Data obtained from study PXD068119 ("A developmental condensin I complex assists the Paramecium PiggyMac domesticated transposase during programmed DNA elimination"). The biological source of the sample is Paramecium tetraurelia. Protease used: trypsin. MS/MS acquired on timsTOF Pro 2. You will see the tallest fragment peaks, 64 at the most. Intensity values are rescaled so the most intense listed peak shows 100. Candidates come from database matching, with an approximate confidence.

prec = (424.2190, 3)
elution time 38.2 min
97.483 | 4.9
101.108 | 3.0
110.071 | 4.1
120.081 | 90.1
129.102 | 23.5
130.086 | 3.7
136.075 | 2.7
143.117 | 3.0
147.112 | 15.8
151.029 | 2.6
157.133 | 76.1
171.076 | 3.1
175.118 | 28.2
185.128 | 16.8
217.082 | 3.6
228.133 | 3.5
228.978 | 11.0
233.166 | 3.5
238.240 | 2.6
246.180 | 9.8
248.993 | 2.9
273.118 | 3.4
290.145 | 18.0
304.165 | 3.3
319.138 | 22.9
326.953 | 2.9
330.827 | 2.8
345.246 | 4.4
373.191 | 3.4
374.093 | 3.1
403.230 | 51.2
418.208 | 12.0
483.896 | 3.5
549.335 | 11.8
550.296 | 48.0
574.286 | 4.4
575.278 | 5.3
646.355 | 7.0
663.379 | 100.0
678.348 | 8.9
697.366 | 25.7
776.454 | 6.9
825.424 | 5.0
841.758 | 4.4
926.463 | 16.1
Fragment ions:
y1 175.118
y2 290.145
y3 403.230
y4 550.296
y5 697.366
y6 825.424
y7 926.463
b2 217.082
b5 574.286
y2-NH3 273.118
precursor-H2O^3 418.208
K immonium 101.108
F immonium 120.081
Peptide call: TDKTQFFLDR (confident)
Modifications: none | Chemical formula: C57H87N15O18 | Cleavages seen: 8 of 9 | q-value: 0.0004 | Protein match: Chromosome undetermined scaffold_20, whole genome shotgun sequence (KdB2, Q3SD85) | Residues: 205-214 | Taxon: Paramecium tetraurelia | Residues the ladder does not order: T1-D2